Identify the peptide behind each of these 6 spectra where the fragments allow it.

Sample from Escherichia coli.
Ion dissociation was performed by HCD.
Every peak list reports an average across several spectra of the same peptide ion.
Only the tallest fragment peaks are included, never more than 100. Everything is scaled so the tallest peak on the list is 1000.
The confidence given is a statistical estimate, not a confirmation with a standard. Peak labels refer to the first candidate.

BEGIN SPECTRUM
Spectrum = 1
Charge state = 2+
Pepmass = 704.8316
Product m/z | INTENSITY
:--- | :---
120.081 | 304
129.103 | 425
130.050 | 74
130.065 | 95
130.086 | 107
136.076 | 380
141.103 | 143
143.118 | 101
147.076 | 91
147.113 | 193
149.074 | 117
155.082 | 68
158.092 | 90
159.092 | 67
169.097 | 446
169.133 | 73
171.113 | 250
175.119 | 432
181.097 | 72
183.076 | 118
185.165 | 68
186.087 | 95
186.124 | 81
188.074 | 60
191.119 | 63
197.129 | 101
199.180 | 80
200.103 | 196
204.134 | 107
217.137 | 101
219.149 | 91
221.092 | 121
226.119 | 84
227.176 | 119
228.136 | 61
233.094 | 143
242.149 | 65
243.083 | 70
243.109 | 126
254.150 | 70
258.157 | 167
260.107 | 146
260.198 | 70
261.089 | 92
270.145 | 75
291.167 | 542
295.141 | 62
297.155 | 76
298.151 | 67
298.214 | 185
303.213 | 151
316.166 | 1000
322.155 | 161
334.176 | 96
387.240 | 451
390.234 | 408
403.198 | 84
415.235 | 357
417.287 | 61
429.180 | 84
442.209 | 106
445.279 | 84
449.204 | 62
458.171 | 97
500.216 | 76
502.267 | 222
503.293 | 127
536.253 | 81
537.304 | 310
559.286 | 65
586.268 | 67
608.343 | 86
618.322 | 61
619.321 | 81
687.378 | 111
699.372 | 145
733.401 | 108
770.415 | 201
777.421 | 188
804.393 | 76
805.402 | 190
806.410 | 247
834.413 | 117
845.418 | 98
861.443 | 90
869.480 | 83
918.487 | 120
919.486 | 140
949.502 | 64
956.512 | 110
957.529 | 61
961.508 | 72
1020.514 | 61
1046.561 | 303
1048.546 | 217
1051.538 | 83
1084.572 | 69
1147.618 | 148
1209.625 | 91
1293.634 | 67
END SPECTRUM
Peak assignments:
175.12: y1 +R
322.16: y2 +M(+15.99)
536.25: y4 +VD
834.41: y7 +ANL
1020.51: y9 +SV
261.09: b2 +ME
158.09: y1-NH3
258.16: y2-CH4SO
699.37: y6-CH4SO
770.42: y7-CH4SO
869.48: y8-CH4SO
956.51: y9-CH4SO
1084.57: y10-CH4SO
243.08: b2-H2O
458.17: b4-H2O
233.09: a2
957.53: y9-CH4SO M+1
Possible identities: {"MEQSVANLVDM(+15.99)R": 0.90}
Formula: C56H97N17O21S2
Taxon: Escherichia coli

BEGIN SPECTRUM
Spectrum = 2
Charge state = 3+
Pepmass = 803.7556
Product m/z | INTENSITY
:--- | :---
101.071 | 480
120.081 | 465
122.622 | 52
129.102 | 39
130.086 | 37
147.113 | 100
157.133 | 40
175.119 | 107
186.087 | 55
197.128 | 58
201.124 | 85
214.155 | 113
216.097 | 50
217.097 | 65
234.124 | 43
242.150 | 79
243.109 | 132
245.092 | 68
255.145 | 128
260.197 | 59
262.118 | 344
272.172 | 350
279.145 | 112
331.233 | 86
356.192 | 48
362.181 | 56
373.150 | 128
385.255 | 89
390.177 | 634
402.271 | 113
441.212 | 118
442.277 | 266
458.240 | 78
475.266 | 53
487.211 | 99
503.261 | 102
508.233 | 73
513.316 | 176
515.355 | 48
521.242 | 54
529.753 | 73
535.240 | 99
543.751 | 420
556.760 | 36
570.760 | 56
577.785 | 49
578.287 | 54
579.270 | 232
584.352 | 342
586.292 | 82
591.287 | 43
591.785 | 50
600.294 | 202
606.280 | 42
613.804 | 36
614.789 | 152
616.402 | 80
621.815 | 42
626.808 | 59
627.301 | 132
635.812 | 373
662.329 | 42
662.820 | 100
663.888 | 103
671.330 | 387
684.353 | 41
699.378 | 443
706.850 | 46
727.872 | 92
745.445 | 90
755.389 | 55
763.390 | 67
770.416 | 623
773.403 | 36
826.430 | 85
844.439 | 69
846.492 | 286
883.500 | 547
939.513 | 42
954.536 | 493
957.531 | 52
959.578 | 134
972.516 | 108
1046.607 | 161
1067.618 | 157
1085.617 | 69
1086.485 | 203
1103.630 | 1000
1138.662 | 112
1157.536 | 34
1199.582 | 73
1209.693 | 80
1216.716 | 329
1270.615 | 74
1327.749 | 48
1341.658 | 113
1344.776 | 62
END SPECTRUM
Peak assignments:
175.12: y1 +R
272.17: y2 +P
385.26: y3 +L
442.28: y4 +G
513.32: y5 +A
584.35: y6 +A
699.38: y7 +D
770.42: y8 +A
883.50: y9 +L
954.54: y10 +A
1067.62: y11 +L
1138.66: y12 +A
1209.69: y13 +A
201.12: b2 +LS
255.15: y2-NH3
535.24: b10-H2O^2+
591.79: b11-H2O^2+
627.30: b12-H2O^2+
662.82: b13-H2O^2+
242.15: int. AGL
101.07: immonium Q
Possible identities: {"LSGQHNYTN(+0.98)ALAALALADAAGLPR": 0.55, "LSGQHN(+0.98)YTNALAALALADAAGLPR": 0.45}
Taxon: Escherichia coli

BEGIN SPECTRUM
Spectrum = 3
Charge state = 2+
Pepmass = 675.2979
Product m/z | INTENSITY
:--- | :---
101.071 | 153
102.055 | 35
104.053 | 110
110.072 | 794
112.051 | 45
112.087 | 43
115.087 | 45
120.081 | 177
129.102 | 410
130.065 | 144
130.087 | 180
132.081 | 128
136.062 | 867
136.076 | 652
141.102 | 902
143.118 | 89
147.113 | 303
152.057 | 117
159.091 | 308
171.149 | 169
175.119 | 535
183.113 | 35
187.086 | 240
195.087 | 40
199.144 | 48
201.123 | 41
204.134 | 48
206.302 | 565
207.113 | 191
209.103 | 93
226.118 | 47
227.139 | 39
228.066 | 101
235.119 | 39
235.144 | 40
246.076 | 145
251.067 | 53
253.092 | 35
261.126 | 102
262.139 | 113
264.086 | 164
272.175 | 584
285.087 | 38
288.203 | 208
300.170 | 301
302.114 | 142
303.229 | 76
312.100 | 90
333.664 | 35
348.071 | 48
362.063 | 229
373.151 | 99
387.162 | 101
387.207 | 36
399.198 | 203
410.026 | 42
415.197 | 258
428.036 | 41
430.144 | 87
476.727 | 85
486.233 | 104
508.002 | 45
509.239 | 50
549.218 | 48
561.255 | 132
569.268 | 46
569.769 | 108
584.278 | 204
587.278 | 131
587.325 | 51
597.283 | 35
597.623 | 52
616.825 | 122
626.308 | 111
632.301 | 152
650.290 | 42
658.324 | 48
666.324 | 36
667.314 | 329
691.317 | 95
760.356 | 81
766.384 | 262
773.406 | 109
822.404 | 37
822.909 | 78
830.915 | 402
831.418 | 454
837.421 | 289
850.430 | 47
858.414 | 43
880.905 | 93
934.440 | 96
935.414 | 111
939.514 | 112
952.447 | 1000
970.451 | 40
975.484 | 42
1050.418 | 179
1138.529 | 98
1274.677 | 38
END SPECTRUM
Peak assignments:
147.11: y1 +K
262.14: y2 +D
399.20: y3 +H
584.28: y5 +GQ
1050.42: y9
300.17: b2 +LW
415.20: b3 +D
486.23: b4 +A
129.10: y1-H2O
130.09: y1-NH3
509.24: y4-H2O
667.31: y6-H3PO4
766.38: y7-H3PO4
837.42: y8-H3PO4
952.45: y9-H3PO4
476.73: y9-H3PO4^2+
1138.53: y10-H3PO4
569.77: y10-H3PO4^2+
272.18: a2
387.21: a3
626.31: prec-H3PO4^2+
373.15: int. WDA
101.07: immonium Q
110.07: immonium H
159.09: immonium W
Possible identities: {"LWDAVT(+79.97)GQHDK": 0.99}
Formula: C56H85N16O21P
Taxon: Escherichia coli

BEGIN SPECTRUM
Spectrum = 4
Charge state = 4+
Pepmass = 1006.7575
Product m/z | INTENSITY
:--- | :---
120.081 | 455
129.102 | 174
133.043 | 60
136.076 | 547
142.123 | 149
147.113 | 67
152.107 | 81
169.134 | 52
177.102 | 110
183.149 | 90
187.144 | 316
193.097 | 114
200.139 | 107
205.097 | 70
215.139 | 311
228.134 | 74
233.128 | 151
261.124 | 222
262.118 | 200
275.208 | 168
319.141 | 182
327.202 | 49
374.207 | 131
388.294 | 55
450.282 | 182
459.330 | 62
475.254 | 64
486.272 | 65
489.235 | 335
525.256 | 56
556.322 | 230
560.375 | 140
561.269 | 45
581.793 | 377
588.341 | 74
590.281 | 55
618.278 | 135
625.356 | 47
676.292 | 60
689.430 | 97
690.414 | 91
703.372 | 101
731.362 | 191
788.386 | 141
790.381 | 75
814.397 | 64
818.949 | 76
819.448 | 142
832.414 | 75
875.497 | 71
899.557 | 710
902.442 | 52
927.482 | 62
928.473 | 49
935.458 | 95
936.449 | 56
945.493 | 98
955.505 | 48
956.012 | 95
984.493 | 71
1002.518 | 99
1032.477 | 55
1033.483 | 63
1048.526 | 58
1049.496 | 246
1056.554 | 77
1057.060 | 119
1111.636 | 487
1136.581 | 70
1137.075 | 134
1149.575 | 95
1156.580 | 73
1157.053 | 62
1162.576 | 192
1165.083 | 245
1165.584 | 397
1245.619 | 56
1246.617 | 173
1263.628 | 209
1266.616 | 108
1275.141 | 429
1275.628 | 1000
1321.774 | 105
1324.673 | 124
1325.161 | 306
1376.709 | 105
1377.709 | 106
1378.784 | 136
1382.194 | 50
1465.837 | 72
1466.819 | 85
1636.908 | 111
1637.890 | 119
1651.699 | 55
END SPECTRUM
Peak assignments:
147.11: y1 +K
275.21: y2 +K
388.29: y3 +I
459.33: y4 +A
560.38: y5 +T
689.43: y6 +E
899.56: y8 +PI
450.28: y8^2+
1111.64: y10 +PD
556.32: y10^2+
1321.77: y12 +PL
1378.78: y13 +G
1465.84: y14 +S
1636.91: y16 +GN
818.95: y16^2+
875.50: y17^2+ +I
955.51: y18^2+ +C(+57.02)
1056.55: y20^2+ +TT
1136.58: y21^2+ +C(+57.02)
1165.08: y22^2+ +G
1246.62: y23^2+ +Y
1275.14: y24^2+ +G
1324.67: y25^2+ +V
215.14: b2 +LT
475.25: b4 +PY
588.34: b5 +L
703.37: b6 +D
832.41: b7 +E
945.49: b8 +L
1002.52: b9 +G
1149.58: b10 +F
1263.63: b11 +N
1376.71: b12 +L
129.10: y1-H2O
1156.58: y22-NH3^2+
1266.62: y24-NH3^2+
814.40: b7-H2O
927.48: b8-H2O
984.49: b9-H2O
1245.62: b11-H2O
187.14: a2
177.10: int. GF-CO
200.14: int. NL-CO
205.10: int. GF
228.13: int. NL
233.13: int. PY-CO
261.12: int. PY
262.12: int. FN
319.14: int. GFN
327.20: int. NLV
374.21: int. PYL
489.24: int. PYLD
618.28: int. PYLDE
625.36: int. PIETAI
731.36: int. PYLDEL
120.08: immonium F
133.04: immonium C(cam)
136.08: immonium Y
819.45: y16^2+ M+1
928.47: b8-H2O M+1
956.01: y18^2+ M+1
1057.06: y20^2+ M+1
1137.08: y21^2+ M+1
1165.58: y22^2+ M+1
1275.63: y24^2+ M+1
1325.16: y25^2+ M+1
1377.71: b12 M+1
1466.82: y14 M+1
1637.89: y16 M+1
Possible identities: {"LTPYLDELGFNLVGYGC(+57.02)TTC(+57.02)IGNSGPLPDPIETAIKK": 0.99}
Formula: C180H283N43O57S2
Taxon: Escherichia coli

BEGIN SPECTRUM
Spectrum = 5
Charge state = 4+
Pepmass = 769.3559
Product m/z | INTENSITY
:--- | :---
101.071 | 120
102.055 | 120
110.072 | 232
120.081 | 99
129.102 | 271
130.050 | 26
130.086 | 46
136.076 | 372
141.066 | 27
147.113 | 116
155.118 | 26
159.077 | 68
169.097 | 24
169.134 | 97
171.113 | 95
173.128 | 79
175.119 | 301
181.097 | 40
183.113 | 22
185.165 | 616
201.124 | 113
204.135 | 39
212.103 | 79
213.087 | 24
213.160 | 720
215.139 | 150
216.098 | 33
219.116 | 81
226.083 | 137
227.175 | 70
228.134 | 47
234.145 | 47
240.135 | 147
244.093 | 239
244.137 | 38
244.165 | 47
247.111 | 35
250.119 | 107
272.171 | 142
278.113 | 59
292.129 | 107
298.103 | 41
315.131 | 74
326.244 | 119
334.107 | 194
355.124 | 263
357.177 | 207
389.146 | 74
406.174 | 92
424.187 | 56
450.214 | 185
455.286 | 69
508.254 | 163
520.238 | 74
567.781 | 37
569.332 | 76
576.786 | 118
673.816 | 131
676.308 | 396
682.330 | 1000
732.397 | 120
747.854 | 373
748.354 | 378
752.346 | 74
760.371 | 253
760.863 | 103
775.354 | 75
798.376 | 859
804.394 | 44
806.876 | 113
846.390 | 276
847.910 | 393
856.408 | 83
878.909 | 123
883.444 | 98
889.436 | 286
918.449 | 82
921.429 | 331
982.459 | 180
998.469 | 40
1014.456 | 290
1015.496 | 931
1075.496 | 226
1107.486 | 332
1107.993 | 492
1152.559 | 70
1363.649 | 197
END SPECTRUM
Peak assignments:
175.12: y1 +R
450.21: y4 +MGS
676.31: y6 +PE
804.39: y7 +K
1015.50: y9 +PN
508.25: y9^2+
1152.56: y10 +H
576.79: y10^2+
1363.65: y12 +PN
682.33: y12^2+
747.85: y13^2+ +M
798.38: y14^2+ +T
847.91: y15^2+ +V
921.43: y16^2+ +M(+15.99)
1014.46: y18^2+ +GE
1107.49: y20^2+ +GE
213.16: b2 +LV
326.24: b3 +I
455.29: b4 +E
918.45: b8
244.14: y2-H2O
998.47: y9-NH3
567.78: y10-H2O^2+
673.82: y12-NH3^2+
889.44: y16-CH4SO^2+
982.46: y18-CH4SO^2+
1075.50: y20-CH4SO^2+
185.17: a2
173.13: int. VT-CO
183.11: int. VT-H2O
201.12: int. VT
212.10: int. PN
219.12: int. M(+15.99)V-CO
226.08: int. GEG-H2O
244.09: int. GEG
247.11: int. M(+15.99)V
292.13: int. YQ
315.13: int. QGE
334.11: int. GEM(+15.99)
101.07: immonium Q
102.06: immonium E
110.07: immonium H
136.08: immonium Y
748.35: y13^2+ M+1
1107.99: y20^2+ M+1
Possible identities: {"LVIEN(+0.98)YQGEGEM(+15.99)VTMPNHPNKPEMGSR": 0.95}
Formula: C129H204N36O45S3
Taxon: Escherichia coli

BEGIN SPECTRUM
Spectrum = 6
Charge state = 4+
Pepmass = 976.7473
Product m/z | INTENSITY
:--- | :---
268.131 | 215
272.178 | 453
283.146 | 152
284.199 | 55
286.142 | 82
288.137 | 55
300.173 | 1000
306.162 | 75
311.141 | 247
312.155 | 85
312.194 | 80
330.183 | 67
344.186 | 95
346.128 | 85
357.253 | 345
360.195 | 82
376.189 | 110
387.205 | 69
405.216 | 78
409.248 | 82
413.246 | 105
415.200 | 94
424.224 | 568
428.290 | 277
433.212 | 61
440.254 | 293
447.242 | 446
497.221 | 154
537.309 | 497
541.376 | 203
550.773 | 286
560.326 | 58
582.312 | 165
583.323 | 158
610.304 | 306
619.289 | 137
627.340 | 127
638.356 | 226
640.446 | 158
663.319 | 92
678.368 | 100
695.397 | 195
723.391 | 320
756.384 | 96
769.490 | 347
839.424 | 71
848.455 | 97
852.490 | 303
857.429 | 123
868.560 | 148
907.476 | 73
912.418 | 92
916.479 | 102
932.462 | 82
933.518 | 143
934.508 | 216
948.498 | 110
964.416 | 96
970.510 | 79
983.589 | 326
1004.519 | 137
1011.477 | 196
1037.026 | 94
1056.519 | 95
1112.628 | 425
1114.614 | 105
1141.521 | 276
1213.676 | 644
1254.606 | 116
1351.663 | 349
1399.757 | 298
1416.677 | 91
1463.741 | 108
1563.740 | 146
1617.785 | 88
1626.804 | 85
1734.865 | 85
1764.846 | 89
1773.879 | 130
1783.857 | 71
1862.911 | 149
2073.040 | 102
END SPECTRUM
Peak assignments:
357.25: y3 +LPK
428.29: y4 +A
541.38: y5 +I
640.45: y6 +V
769.49: y7 +E
868.56: y8 +V
983.59: y9 +D
1112.63: y10 +E
1213.68: y11 +T
1399.76: y12 +W
916.48: y16^2+
300.17: b2 +LW
447.24: b3 +F
610.30: b4 +Y
723.39: b5 +L
1862.91: b14
2073.04: b16 +PL
1037.03: b16^2+
907.48: y16-H2O^2+
272.18: a2
582.31: a4
695.40: a5
268.13: int. PTS-H2O
283.15: int. FY-CO
284.20: int. VIA
286.14: int. PTS
288.14: int. WT
311.14: int. FY
312.16: int. PVD
312.19: int. LPT
346.13: int. TED
409.25: int. PLPT
413.25: int. EVIA
424.22: int. FYL
433.21: int. PTSF
497.22: int. WFY
619.29: int. PTSFW
Possible identities: {"LWFYLPVDYWHNVEPLPTSFWTEDVEVIALPK": 0.99}
Formula: C192H267N39O49
Taxon: Escherichia coli